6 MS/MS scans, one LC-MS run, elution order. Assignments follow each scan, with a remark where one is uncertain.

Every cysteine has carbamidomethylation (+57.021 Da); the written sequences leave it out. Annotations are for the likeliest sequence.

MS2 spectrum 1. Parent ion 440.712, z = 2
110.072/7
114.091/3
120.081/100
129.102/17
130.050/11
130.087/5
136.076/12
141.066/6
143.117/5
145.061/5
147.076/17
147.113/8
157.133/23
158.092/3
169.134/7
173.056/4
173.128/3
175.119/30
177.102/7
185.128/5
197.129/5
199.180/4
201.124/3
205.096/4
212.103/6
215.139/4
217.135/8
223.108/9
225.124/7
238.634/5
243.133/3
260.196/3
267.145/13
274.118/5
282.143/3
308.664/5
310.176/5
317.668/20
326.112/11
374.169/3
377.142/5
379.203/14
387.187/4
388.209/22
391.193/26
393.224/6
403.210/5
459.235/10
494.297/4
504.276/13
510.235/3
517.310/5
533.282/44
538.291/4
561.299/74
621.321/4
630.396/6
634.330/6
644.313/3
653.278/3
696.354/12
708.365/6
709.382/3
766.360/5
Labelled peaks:
| m/z | ion |
|---|---|
| 175.119 | y1 +R |
| 391.193 | y3 +SE |
| 504.276 | y4 +I |
| 561.299 | y5 +G |
| 708.365 | y6 +F |
| 173.056 | b2 +N[+0.9840]G |
| 377.142 | b4 +FG |
| 158.092 | y1-NH3 |
| 374.169 | y3-NH3 |
| 145.061 | a2 |
| 387.187 | internal-GISE |
| 120.081 | F immonium |
Proposed peptide: N[+0.9840]GFGISER [95%]

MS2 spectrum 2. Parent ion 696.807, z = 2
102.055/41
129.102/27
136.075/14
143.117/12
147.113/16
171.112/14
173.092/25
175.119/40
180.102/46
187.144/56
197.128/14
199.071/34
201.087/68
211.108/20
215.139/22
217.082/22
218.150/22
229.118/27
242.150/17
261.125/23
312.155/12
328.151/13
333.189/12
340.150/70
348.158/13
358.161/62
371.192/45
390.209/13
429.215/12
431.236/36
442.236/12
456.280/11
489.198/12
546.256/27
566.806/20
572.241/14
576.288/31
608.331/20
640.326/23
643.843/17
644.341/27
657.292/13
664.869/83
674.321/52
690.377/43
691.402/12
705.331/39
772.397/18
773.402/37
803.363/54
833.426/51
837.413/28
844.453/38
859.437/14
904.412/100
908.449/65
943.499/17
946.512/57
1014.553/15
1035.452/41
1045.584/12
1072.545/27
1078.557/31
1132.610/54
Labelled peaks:
| m/z | ion |
|---|---|
| 175.119 | y1 +R |
| 431.236 | y3 +QQ |
| 674.321 | y5 +QD |
| 803.363 | y6 +E |
| 904.412 | y7 +T |
| 1035.452 | y8 +M |
| 229.118 | b2 +[+27.9949]-LS |
| 358.161 | b3 +E |
| 489.198 | b4 +M |
| 657.292 | y5-NH3 |
| 211.108 | b2-H2O |
| 340.150 | b3-H2O |
| 572.241 | b5-H2O |
| 102.055 | E immonium |
Proposed peptide: [+27.9949]-LSEMTEQDQQR [85%]

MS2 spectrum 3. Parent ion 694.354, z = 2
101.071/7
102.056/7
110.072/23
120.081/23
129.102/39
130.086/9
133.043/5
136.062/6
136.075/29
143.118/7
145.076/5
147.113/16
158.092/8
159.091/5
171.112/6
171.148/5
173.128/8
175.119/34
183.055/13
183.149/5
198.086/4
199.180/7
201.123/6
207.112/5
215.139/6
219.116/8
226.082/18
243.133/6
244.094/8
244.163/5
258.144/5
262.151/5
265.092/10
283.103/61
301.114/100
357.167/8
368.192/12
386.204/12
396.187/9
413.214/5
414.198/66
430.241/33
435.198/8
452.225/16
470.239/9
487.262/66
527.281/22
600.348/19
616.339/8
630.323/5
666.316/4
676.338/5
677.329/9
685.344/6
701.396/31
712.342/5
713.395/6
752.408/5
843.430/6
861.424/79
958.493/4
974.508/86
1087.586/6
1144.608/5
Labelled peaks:
| m/z | ion |
|---|---|
| 175.119 | y1 +R |
| 262.151 | y2 +S |
| 430.241 | y4 +PA |
| 487.262 | y5 +G |
| 600.348 | y6 +I |
| 701.396 | y7 +T |
| 861.424 | y8 +C |
| 974.508 | y9 +I |
| 1087.586 | y10 +I |
| 1144.608 | y11 +G |
| 244.094 | b2 +[+27.9949]-NT |
| 301.114 | b3 +G |
| 414.198 | b4 +I |
| 527.281 | b5 +I |
| 158.092 | y1-NH3 |
| 413.214 | y4-NH3 |
| 470.239 | y5-NH3 |
| 226.082 | b2-H2O |
| 283.103 | b3-H2O |
| 396.187 | b4-H2O |
| 386.204 | a4 |
| 685.344 | precursor-H2O++ |
| 143.118 | internal-GI-CO |
| 171.112 | internal-GI |
| 215.139 | internal-TI |
| 133.043 | C(cam) immonium |
Proposed peptide: [+27.9949]-NTGIICTIGPASR [85%]

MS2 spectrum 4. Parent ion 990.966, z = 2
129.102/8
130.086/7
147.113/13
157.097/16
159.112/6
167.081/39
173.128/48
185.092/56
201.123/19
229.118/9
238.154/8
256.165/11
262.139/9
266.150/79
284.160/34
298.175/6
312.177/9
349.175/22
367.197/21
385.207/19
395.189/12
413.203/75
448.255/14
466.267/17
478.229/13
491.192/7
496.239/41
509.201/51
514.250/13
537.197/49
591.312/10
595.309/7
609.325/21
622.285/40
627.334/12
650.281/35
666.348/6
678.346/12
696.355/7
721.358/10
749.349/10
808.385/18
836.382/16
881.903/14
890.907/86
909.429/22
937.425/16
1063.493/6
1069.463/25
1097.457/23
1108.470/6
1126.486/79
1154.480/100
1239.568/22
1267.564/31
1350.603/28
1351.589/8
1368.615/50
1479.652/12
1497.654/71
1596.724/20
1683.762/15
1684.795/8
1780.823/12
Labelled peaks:
| m/z | ion |
|---|---|
| 147.113 | y1 +K |
| 262.139 | y2 +D |
| 349.175 | y3 +S |
| 509.201 | y4 +C |
| 622.285 | y5 +I |
| 721.358 | y6 +V |
| 836.382 | y7 +S[+27.9949] |
| 937.425 | y8 +T |
| 1097.457 | y9 +C |
| 1154.480 | y10 +G |
| 1267.564 | y11 +L |
| 1368.615 | y12 +T |
| 1497.654 | y13 +E |
| 1596.724 | y14 +V |
| 1683.762 | y15 +S |
| 1780.823 | y16 +P |
| 890.907 | y16++ |
| 201.123 | b2 +SL |
| 298.175 | b3 +P |
| 385.207 | b4 +S |
| 129.102 | y1-H2O |
| 130.086 | y1-NH3 |
| 491.192 | y4-H2O |
| 1350.603 | y12-H2O |
| 1351.589 | y12-NH3 |
| 1479.652 | y13-H2O |
| 881.903 | y16-H2O++ |
| 367.197 | b4-H2O |
| 466.267 | b5-H2O |
| 595.309 | b6-H2O |
| 696.355 | b7-H2O |
| 173.128 | a2 |
| 157.097 | internal-PS-CO |
| 167.081 | internal-PS-H2O |
| 185.092 | internal-PS |
| 229.118 | internal-VE |
| 266.150 | internal-PSV-H2O |
| 284.160 | internal-PSV |
| 413.203 | internal-PSVE |
| 514.250 | internal-PSVET |
| 627.334 | internal-PSVETL |
Proposed peptide: SLPSVETLGCTS[+27.9949]VICSDK [50%]; or SLPSVETLGCT[+27.9949]SVICSDK [30%]; or SLPSVET[+27.9949]LGCTSVICSDK [5%]
The fragments leave the site open.

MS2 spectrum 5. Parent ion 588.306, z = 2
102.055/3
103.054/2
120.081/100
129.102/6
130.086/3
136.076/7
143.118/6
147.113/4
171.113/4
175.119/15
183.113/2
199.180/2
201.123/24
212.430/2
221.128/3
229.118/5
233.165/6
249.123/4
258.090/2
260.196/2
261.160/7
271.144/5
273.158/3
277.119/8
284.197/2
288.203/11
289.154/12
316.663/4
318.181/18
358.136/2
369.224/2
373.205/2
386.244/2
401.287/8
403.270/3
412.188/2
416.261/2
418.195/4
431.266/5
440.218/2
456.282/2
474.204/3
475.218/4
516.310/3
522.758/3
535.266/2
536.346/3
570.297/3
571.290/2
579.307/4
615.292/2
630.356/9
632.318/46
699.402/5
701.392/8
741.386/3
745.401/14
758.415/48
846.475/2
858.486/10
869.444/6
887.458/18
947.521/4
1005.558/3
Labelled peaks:
| m/z | ion |
|---|---|
| 175.119 | y1 +R |
| 288.203 | y2 +L |
| 401.287 | y3 +I |
| 516.310 | y4 +D |
| 630.356 | y5 +N |
| 701.392 | y6 +A |
| 758.415 | y7 +G |
| 887.458 | y8 +E |
| 289.154 | b2 +[+27.9949]-IF |
| 418.195 | b3 +E |
| 475.218 | b4 +G |
| 741.386 | y7-NH3 |
| 869.444 | y8-H2O |
| 271.144 | b2-H2O |
| 261.160 | a2 |
| 201.123 | internal-DI-CO |
| 229.118 | internal-DI |
| 249.123 | internal-FE-CO |
| 277.119 | internal-FE |
| 358.136 | internal-GAND |
| 102.055 | E immonium |
| 120.081 | F immonium |
Proposed peptide: [+27.9949]-IFEGANDILR [90%]

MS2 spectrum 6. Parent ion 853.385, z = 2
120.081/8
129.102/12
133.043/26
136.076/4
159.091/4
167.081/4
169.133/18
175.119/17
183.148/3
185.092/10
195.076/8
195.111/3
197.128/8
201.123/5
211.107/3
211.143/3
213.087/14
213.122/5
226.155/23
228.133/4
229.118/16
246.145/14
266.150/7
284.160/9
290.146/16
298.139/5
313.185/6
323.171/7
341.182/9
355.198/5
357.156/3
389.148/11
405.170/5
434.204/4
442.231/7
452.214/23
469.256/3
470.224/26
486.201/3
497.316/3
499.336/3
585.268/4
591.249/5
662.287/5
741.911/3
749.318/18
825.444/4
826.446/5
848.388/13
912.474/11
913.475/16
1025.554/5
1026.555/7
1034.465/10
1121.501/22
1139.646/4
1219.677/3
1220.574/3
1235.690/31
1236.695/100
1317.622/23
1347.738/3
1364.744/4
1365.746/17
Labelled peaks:
| m/z | ion |
|---|---|
| 175.119 | y1 +R |
| 290.146 | y2 +D |
| 405.170 | y3 +D |
| 591.249 | y4 +W |
| 662.287 | y5 +A |
| 749.318 | y6 +S |
| 848.388 | y7 +V |
| 1034.465 | y8 +W |
| 1121.501 | y9 +S |
| 1220.574 | y10 +V |
| 1317.622 | y11 +P |
| 229.118 | b2 +[+27.9949]-SL |
| 389.148 | b3 +C |
| 486.201 | b4 +P |
| 585.268 | b5 +V |
| 211.107 | b2-H2O |
| 201.123 | a2 |
| 266.150 | internal-PVS-H2O |
| 284.160 | internal-PVS |
| 357.156 | internal-CPV |
| 133.043 | C(cam) immonium |
| 159.091 | W immonium |
Proposed peptide: [+27.9949]-SLCPVSWVSAWDDR [75%]; or S[+27.9949]LCPVSWVSAWDDR [10%]
The fragments leave the site open.

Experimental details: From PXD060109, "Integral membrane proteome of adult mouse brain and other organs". In terms of species, the sample is from Mus musculus. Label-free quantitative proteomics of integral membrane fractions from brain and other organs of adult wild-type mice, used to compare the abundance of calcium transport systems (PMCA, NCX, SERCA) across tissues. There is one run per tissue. The sample: genotype: wild type; material: skeletal muscle; extract: integral membrane fraction (carbonate-extracted); time: adult. Enzymatic digestion was performed using trypsin.